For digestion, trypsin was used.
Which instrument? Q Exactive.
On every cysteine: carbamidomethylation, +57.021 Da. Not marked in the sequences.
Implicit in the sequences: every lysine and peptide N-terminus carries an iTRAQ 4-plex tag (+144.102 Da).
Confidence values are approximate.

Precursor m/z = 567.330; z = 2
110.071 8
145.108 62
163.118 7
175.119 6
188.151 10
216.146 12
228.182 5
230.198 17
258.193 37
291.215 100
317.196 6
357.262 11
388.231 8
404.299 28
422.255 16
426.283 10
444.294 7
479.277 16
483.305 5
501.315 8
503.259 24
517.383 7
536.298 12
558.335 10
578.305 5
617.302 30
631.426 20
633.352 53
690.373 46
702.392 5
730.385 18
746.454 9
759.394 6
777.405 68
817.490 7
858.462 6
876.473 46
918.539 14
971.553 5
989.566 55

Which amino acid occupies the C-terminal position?
That is lysine (K).

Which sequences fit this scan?
IVSGPGGMK
How sure: 0.99

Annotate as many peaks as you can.
291.22 y_1; 422.26 y_2; 479.28 y_3; 536.30 y_4; 633.35 y_5; 690.37 y_6; 777.41 y_7; 876.47 y_8; 258.19 b_1; 357.26 b_2; 444.29 b_3; 501.32 b_4; 759.39 y_7-H2O; 858.46 y_8-H2O; 426.28 b_3-H2O; 483.31 b_4-H2O; 230.20 a_1; 145.11 cleaved tag

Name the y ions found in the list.
y1, y2, y3, y4, y5, y6, y7 and y8.

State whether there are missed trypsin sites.
None present.

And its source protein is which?
Lysozyme-like protein 6 (Lyzl6, Q9DA11), residues 116 to 124.